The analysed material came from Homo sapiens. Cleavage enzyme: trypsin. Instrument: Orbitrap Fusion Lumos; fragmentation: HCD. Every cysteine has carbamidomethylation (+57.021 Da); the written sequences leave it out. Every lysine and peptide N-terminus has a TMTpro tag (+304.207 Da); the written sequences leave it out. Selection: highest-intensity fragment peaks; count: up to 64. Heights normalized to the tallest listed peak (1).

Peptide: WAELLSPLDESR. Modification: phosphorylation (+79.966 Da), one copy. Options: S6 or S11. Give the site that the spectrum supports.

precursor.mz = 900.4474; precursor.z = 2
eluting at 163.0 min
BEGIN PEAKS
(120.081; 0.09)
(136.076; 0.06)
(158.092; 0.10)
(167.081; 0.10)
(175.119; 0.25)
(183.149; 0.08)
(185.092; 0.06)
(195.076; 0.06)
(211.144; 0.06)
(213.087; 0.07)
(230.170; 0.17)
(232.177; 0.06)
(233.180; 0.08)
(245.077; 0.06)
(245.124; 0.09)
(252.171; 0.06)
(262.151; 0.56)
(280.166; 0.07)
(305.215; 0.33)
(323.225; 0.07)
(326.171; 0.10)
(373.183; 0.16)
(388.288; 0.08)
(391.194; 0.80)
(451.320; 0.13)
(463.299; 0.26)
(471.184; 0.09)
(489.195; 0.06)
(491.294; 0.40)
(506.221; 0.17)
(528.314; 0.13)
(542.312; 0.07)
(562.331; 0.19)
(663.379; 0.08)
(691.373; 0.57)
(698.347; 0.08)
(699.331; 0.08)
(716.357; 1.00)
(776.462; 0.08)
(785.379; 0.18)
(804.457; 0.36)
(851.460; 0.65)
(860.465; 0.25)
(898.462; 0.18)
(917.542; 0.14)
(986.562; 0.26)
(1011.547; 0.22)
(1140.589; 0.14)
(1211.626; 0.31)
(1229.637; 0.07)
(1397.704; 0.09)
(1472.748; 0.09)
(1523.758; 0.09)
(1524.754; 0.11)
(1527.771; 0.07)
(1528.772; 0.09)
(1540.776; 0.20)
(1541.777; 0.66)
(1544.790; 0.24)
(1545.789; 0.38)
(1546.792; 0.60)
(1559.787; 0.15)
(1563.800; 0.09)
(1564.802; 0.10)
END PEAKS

Compatible with y2 at 262.151, y3 at 391.194 and y6 at 716.357: S6. Not compatible: S11. Answer: S6 (WAELLS[+79.9663]PLDESR).

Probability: 99%
Interpreted peaks:
mz,ion
158.092,y1-17
175.119,y1
183.149,int. PL-28
211.144,int. PL
245.077,int. DE
245.124,y2-17
262.151,y2
305.215,whole tag
326.171,int. PLD
373.183,y3-18
391.194,y3
463.299,a1
489.195,y4-17
491.294,b1
506.221,y4
562.331,b2
663.379,a3
691.373,b3
698.347,y6-18
699.331,y6-17
716.357,y6
776.462,a4
785.379,y7-98
804.457,b4
851.460,precursor-98^2
898.462,y8-98
917.542,b5
986.562,b6-98
1011.547,y9-98
1140.589,y10-98
1211.626,y11-98